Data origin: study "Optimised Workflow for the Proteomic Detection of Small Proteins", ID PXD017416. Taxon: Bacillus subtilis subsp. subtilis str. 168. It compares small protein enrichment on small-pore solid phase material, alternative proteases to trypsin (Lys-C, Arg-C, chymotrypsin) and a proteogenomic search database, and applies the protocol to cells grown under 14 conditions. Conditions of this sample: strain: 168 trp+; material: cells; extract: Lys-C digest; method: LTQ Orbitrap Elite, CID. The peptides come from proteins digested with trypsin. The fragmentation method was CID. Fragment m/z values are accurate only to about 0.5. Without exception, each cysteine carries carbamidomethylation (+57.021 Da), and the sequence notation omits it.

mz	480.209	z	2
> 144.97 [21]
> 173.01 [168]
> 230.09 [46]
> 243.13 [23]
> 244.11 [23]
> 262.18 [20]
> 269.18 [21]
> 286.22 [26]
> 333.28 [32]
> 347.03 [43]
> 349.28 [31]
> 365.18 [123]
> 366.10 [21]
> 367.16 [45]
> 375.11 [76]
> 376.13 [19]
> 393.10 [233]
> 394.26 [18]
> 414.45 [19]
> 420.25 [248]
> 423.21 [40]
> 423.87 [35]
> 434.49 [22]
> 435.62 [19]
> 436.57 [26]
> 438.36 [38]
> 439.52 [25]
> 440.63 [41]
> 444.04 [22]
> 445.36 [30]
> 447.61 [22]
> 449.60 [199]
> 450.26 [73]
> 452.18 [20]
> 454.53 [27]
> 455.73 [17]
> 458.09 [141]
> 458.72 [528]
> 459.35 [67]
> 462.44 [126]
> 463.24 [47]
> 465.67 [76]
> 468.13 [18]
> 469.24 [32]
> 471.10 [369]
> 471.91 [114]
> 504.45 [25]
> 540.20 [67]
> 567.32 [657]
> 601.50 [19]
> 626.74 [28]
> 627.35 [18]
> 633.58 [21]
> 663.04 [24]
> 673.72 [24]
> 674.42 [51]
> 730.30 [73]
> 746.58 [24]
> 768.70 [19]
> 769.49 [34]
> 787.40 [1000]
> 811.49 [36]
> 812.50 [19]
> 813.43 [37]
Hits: {"[+43.0058]-EGYFSADK": "90%"}
PTMs: carbamylation on the N-terminus | Molecular formula: C42H58N10O16 | Calculated mass: 958.4032 Da | Matched intensity: 58% | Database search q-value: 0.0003 | Species: Bacillus subtilis | Observed mass: 958.403 Da
Identified fragments:
y7 787.40
y5 567.32
prec-H2O^2 471.10
y4 420.25
b3 393.10
b1 173.01
a3 365.18
b3-H2O 375.11
y6 730.30
b4 540.20
b2 230.09
b7 813.43
y3 333.28
y2-H2O 244.11
a1 144.97
y2 262.18
b3-H2O+i 376.13
b3+i 394.26